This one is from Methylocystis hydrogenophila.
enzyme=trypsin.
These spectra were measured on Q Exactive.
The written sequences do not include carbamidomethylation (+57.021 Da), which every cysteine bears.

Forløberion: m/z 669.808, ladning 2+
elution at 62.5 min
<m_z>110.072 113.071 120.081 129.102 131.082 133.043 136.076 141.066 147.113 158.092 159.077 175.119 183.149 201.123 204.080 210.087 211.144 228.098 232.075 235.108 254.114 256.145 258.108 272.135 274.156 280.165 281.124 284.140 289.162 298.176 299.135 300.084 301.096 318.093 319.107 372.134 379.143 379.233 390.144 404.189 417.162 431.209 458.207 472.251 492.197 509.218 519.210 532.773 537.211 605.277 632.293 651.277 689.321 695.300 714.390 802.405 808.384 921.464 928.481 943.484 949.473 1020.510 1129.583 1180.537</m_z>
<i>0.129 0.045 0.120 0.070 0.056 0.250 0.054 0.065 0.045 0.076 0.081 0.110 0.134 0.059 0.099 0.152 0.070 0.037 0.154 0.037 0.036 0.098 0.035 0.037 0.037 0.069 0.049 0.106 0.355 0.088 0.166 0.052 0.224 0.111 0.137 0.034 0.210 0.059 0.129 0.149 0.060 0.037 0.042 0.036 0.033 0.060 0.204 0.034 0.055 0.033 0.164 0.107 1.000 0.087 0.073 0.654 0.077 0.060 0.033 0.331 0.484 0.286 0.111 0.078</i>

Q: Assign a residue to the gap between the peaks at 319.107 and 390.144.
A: For a gap of 71.037, the match is alanine (A), with residue mass 71.037.

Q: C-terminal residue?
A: R (arginine).

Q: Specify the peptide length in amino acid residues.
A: It contains 12 residues.

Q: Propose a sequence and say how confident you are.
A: GTCAFLGLDNDR (confidence 0.90); alternatively GTCAFLGLDDNR (confidence 0.05)

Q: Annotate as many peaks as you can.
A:
| m/z | ion |
|---|---|
| 120.08 | imm F |
| 131.08 | a_2 |
| 133.04 | imm C(cam) |
| 141.07 | b_2-H2O |
| 158.09 | y_1-NH3 |
| 159.08 | b_2 |
| 175.12 | y_1 |
| 204.08 | CA-CO internal |
| 232.08 | CA internal |
| 272.14 | y_2-H2O |
| 301.10 | b_3-H2O |
| 319.11 | b_3 |
| 372.13 | b_4-H2O |
| 379.14 | CAF internal |
| 390.14 | b_4 |
| 404.19 | y_3 |
| 509.22 | a_5 |
| 519.21 | y_4 |
| 537.21 | b_5 |
| 632.29 | y_5 |
| 689.32 | y_6 |
| 802.41 | y_7 |
| 949.47 | y_8 |
| 1020.51 | y_9 |
| 1180.54 | y_10 |